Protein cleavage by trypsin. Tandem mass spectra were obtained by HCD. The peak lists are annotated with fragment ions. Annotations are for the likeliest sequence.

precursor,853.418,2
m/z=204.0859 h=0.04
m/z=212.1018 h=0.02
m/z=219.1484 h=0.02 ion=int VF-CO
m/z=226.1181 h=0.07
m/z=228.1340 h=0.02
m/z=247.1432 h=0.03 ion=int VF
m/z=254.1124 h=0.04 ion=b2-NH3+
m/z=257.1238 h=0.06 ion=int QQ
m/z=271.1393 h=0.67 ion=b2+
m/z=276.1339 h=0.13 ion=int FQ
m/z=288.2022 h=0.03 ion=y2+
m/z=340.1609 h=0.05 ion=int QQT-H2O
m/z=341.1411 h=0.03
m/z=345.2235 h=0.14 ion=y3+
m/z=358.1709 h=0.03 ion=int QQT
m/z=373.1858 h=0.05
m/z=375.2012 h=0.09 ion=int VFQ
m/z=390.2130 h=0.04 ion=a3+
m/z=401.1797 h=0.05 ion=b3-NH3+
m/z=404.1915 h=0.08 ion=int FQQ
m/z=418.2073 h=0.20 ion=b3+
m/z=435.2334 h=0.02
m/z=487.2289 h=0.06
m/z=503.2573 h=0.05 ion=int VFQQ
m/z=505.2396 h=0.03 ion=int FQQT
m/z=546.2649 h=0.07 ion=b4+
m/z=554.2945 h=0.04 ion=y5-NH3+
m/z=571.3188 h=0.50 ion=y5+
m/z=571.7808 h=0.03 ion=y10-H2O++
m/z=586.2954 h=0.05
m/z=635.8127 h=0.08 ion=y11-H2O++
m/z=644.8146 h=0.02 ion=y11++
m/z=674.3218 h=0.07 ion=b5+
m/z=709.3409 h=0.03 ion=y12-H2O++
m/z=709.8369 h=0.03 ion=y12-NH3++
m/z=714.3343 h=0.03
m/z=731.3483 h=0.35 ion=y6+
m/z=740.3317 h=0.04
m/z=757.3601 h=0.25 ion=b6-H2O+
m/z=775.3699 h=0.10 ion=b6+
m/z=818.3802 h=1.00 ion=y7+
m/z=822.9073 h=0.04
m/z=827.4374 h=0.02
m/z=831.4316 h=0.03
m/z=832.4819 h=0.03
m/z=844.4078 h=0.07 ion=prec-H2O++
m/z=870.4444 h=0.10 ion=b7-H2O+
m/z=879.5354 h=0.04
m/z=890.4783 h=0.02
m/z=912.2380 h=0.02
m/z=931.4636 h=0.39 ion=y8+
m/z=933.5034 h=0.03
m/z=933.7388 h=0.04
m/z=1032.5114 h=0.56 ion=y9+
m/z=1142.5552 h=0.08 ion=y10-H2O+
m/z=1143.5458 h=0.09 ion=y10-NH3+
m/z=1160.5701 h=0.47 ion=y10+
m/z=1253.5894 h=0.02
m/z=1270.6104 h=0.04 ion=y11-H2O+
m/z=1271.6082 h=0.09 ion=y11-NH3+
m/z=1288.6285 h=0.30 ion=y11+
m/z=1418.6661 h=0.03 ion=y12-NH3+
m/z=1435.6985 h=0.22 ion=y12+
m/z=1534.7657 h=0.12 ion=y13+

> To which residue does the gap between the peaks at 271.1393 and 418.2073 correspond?
Observed difference: 147.0680. Matching residue: phenylalanine (F). Residue mass: 147.0684.

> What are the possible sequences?
[Carbamyl]-QVFQQTISC[Carbamidomethyl]PEGLR, very high

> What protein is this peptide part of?
Interferon regulatory factor 3 (IRF3, Q14653), residues 214 to 227.

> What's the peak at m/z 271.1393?
m/z 271.1393 = b2+; the first 2 residues (QV), charge 1+.